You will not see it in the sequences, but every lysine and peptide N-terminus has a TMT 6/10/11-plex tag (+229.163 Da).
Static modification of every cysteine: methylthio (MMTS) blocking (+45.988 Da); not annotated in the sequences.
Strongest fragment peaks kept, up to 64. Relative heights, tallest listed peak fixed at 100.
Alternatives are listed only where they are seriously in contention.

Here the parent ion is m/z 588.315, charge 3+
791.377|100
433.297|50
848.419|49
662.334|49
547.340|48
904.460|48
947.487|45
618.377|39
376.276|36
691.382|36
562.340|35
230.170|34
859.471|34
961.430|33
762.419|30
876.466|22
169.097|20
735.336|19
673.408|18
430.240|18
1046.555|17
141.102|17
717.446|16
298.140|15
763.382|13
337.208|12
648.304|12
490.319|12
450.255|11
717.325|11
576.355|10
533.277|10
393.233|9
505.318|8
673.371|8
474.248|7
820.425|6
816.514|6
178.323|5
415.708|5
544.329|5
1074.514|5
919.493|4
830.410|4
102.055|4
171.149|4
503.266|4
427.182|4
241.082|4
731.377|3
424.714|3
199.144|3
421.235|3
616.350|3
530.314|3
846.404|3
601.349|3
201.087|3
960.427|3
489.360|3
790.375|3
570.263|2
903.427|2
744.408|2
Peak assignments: 376.276 = y1 +K, 433.297 = y2 +G, 562.340 = y3 +E, 691.382 = y4 +E, 762.419 = y5 +A, 859.471 = y6 +P, 430.240 = y6(2+), 393.233 = b1 +Y, 450.255 = b2 +G, 662.334 = b4 +PN(deam), 791.377 = b5 +E, 904.460 = b6 +L, 544.329 = y3-H2O, 673.371 = y4-H2O, 744.408 = y5-H2O, 421.235 = y6-H2O(2+), 763.382 = a5, 876.466 = a6, 141.102 = PA-CO internal, 169.097 = PA internal, 201.087 = AE internal, 298.140 = PAE internal, 427.182 = PAEE internal, 102.055 = imm(E), 230.170 = whole tag
Putative peptide: YGPN(deam)ELPAEEGK
Probability: 0.98
PTMs: deamidation on N4; Bond coverage: 10 of 11; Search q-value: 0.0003; Observed mass: 1761.923 Da

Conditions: The origin of the sample is Mus musculus. The sample: strain: C57BL/6J; material: quadriceps muscle; extract: TiO2 phosphopeptide enrichment (acetyl-lysine flow-through); sex: male; mixed groups: young, aged, aged + Corylin, pooled reference. The protease here was trypsin. Spectra from Orbitrap Fusion Lumos.